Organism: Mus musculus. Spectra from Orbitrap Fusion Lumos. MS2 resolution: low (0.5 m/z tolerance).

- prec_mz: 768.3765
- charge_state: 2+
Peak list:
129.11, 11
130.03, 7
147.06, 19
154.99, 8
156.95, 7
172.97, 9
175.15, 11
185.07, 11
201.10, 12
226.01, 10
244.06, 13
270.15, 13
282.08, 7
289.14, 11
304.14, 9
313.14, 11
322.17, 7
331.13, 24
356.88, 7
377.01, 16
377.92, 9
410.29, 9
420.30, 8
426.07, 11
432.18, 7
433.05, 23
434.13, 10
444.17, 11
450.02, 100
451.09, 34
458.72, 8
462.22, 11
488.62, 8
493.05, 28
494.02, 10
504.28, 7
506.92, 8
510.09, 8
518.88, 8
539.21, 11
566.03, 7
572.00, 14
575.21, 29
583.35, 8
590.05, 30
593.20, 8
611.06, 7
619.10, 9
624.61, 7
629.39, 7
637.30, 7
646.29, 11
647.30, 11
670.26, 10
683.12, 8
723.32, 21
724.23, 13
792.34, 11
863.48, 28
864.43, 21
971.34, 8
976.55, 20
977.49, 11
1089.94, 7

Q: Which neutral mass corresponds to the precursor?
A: 1534.738 Da, the result of (m/z minus 1.00728) times 2.

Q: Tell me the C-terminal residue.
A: Lysine, K.

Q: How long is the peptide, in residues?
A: The peptide is 15 residues long.

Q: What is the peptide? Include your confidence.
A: SSSSLLAS(+79.97)PSHIAAK
Conf.: very high
Alternatives: none found

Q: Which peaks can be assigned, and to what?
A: 289.14 [y(3)] | 539.21 [y(5)] | 723.32 [y(7)] | 175.15 [b(2)] | 462.22 [b(5)] | 575.21 [b(6)] | 646.29 [b(7)] | 129.11 [y(1)-H2O] | 201.10 [y(2)-NH3] | 792.34 [y(8)-H3PO4] | 863.48 [y(9)-H3PO4] | 432.18 [y(9)-H3PO4^2+] | 976.55 [y(10)-H3PO4] | 156.95 [b(2)-H2O] | 244.06 [b(3)-H2O] | 331.13 [b(4)-H2O] | 444.17 [b(5)-H2O] | 518.88 [b(11)-H3PO4^2+] | 611.06 [b(13)-H3PO4^2+] | 147.06 [y(1) or a(2)] | 724.23 [y(7) iso1] | 977.49 [y(10)-H3PO4 iso1]